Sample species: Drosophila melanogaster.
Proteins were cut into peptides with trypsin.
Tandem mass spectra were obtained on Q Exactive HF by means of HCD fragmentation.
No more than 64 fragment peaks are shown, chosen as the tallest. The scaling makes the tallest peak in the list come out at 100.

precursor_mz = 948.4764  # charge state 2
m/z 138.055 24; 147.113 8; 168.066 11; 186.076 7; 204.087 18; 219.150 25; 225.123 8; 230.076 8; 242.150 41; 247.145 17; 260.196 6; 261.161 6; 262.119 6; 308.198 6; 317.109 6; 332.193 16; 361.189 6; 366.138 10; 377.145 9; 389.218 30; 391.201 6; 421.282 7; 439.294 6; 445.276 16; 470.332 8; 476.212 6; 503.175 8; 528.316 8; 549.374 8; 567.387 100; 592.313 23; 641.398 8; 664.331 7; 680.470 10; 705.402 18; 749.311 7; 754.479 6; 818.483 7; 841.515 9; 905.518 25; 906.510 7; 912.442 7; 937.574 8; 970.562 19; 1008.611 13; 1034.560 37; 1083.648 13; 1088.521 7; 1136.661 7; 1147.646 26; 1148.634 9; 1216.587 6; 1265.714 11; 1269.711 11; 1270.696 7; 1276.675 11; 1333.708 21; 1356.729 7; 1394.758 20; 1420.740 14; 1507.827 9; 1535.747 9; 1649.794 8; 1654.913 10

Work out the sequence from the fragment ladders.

The precursor has m/z 948.4764 and charge 2+, which gives a neutral mass of 1894.938 Da.

Stepping through the y ions from the C-terminus, beginning from water plus a proton (19.018):
y1 147.113: +128.095 = K
y3 332.193: +185.080 = tentatively A + N, or G + Q, order unknown
y4 445.276: +113.083 = L/I
y5 592.313: +147.037 = M(+15.99)
y6 705.402: +113.089 = L/I
y7 818.483: +113.081 = L/I
y8 905.518: +87.035 = S
y9 1034.560: +129.042 = E
y10 1147.646: +113.086 = L/I
y11 1276.675: +129.029 = E
y12 1333.708: +57.033 = G
y13 1420.740: +87.032 = S
y15 1649.794: +229.054 = tentatively D + N, order unknown
Spacing between the final y ion and MH+: 246.15 = tentatively F + V, order unknown

b ions: N-terminus first, starting mass one proton (1.007):
b2 247.145: +246.138 = tentatively F + V, order unknown
b3 361.189: +114.044 = N
b4 476.212: +115.023 = D
b ion 749.311: +273.099 = tentatively S + W, order unknown

Reading, N- to C-terminus: {246.138}NDSGELESLLM[+15.9949]L{185.080}K (unresolved stretches are given as masses). L = Leu or Ile.

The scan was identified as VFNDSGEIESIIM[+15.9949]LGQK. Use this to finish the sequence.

246.138 = VF (calculated 246.137)
185.080 = GQ (calculated 185.080)
Calculated mass 1894.935 Da; observed 1894.938 Da.

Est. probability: 0.99
Ion assignments: y1 = 147.11 | a2 = 219.15 | b2 = 247.15 | internal NDS = 317.11 | y3 = 332.19 | b3 = 361.19 | internal FND = 377.15 | y4 = 445.28 | b4 = 476.21 | y5-64 = 528.32 | y5 = 592.31 | y6-64 = 641.40 | y6 = 705.40 | b7 = 749.31 | y7-64 = 754.48 | y7 = 818.48 | y8-64 = 841.52 | y8 = 905.52 | y9-64 = 970.56 | y9 = 1034.56 | y10-64 = 1083.65 | y10 = 1147.65 | y12-64 = 1269.71 | y11 = 1276.68 | y12 = 1333.71 | y13 = 1420.74 | y14 = 1535.75 | y15 = 1649.79